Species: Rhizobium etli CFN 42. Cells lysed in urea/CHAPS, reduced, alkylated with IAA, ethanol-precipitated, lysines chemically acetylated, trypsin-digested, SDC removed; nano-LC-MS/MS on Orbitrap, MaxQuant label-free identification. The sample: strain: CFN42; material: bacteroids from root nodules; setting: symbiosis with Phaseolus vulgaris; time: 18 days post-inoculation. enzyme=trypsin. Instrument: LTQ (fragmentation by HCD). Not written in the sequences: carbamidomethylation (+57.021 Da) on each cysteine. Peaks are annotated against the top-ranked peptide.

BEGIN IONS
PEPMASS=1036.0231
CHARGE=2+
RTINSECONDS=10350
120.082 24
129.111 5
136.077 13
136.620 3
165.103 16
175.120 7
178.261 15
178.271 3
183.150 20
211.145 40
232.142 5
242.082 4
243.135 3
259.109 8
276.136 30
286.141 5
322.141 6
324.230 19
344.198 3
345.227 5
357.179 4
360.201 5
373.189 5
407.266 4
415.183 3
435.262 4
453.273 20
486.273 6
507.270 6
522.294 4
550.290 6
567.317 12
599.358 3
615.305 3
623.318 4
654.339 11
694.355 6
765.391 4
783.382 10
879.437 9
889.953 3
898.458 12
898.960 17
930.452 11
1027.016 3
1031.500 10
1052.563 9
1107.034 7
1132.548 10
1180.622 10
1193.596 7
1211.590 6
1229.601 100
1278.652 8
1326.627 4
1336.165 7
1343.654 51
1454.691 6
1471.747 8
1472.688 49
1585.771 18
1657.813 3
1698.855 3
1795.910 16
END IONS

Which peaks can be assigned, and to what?
mz,ion
175.120,y1 +R
232.142,y2 +G
360.201,y3 +Q
507.270,y4 +F
654.339,y5 +F
783.382,y6 +E
930.452,y7 +F
1031.500,y8 +T
1132.548,y9 +T
1229.601,y10 +P
615.305,y10++
1343.654,y11 +N
1472.688,y12 +E
1585.771,y13 +I
1698.855,y14 +L
1795.910,y15 +P
898.458,y15++
276.136,b2 +FQ
373.189,b3 +P
486.273,b4 +L
599.358,b5 +I
1211.590,y10-H2O
1326.627,y11-NH3
889.953,y15-NH3++
259.109,b2-NH3
1027.016,parent-H2O++
183.150,PL-CO internal
211.145,PL internal
243.135,IE internal
324.230,PLI internal
357.179,IEN internal
453.273,PLIE internal
567.317,PLIEN internal
120.082,immonium F
898.960,y15++ 13C

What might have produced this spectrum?
FQPLIENPTTFEFFQGR (prob. 99%)

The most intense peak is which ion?
m/z: 1229.601 | Ion: y10 | Description: the last 10 residues (PTTFEFFQGR), charge 1+